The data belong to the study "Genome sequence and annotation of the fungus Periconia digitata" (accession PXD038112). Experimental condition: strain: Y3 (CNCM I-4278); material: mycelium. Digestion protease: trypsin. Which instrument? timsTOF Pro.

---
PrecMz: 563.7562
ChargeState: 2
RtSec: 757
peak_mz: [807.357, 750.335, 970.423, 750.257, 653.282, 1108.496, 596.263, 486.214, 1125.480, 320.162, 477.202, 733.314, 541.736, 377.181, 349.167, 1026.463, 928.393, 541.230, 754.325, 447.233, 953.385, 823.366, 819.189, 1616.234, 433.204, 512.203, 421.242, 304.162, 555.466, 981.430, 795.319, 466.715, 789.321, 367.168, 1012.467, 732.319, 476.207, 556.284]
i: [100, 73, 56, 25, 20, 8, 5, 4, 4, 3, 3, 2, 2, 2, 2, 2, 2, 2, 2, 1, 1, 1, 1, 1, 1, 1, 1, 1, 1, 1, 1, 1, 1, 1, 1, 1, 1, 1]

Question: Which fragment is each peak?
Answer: y2 = 304.162, y3 = 433.204, y4 = 596.263, y5 = 653.282, y6 = 750.335, y7 = 807.357, y8 = 970.423, b3 = 320.162, b4 = 377.181, b8 = 823.366, y6-H2O = 732.319, y6-NH3 = 733.314, y6-NH3²⁺ = 367.168, y8-NH3 = 953.385, y8-NH3²⁺ = 477.202

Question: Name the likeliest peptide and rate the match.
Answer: GVYGPGYEER
Posterior probability: 0.99